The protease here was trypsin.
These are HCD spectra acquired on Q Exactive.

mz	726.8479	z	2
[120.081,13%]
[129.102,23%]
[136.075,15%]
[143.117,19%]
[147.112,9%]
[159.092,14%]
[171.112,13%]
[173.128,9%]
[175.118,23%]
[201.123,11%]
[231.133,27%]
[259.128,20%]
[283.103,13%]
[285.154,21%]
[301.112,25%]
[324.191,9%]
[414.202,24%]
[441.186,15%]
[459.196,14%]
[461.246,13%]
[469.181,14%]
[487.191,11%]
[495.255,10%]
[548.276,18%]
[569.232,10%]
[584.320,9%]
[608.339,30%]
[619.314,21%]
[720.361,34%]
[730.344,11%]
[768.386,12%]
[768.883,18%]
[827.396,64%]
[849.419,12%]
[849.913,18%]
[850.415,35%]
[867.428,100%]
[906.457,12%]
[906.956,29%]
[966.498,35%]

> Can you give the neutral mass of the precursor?
Computed: 1451.681 Da. Method: (m/z − 1.00728) × 2.

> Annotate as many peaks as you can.
175.118 is y1, 461.246 is y5, 548.276 is y6, 619.314 is y7, 720.361 is y8, 867.428 is y9, 966.498 is y10, 301.112 is b3, 487.191 is b4, 849.419 is y9-H2O, 283.103 is b3-H2O, 469.181 is b4-H2O, 569.232 is b5-NH3, 459.196 is a4, 120.081 is F immonium, 159.092 is W immonium

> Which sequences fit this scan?
EGNWVFTASGSAAR
How sure: very strong, 99%

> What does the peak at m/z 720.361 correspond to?
m/z 720.361 corresponds to y8, i.e. the last 8 residues (TASGSAAR), charge 1+.

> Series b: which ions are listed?
b3 and b4.

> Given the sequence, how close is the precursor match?
Using the theoretical m/z of 726.8469, one obtains an error of +1.3 ppm.

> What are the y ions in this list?
y1, y5, y6, y7, y8, y9 and y10.